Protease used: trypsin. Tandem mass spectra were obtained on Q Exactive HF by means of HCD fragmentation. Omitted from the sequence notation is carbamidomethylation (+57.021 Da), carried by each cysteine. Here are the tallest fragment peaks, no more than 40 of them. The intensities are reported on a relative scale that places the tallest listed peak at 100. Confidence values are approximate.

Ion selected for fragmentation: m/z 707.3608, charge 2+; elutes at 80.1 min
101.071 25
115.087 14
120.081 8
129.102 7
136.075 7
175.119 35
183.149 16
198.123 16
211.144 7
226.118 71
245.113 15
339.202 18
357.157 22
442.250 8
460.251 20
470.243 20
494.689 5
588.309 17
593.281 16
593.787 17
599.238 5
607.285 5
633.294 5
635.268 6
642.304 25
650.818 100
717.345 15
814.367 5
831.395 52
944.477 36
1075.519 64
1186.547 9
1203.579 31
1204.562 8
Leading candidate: IPQMLNEQGLDR (very high, 99%)
Calculated mass: 1412.7082 Da | Mass error: -0.8 ppm | Measured neutral mass: 1412.707 Da | Residues whose order the peaks leave open: G9-D11
Identified fragments: 101.071 [imm(Q)] | 175.119 [y1] | 183.149 [a2] | 198.123 [internal PQ-CO] | 211.144 [b2] | 226.118 [internal PQ] | 339.202 [b3] | 357.157 [internal PQM] | 442.250 [a4] | 460.251 [y4] | 470.243 [b4] | 588.309 [y5] | 642.304 [y11-NH3++] | 650.818 [y11++] | 717.345 [y6] | 814.367 [y7-NH3] | 831.395 [y7] | 944.477 [y8] | 1075.519 [y9] | 1186.547 [y10-NH3] | 1203.579 [y10]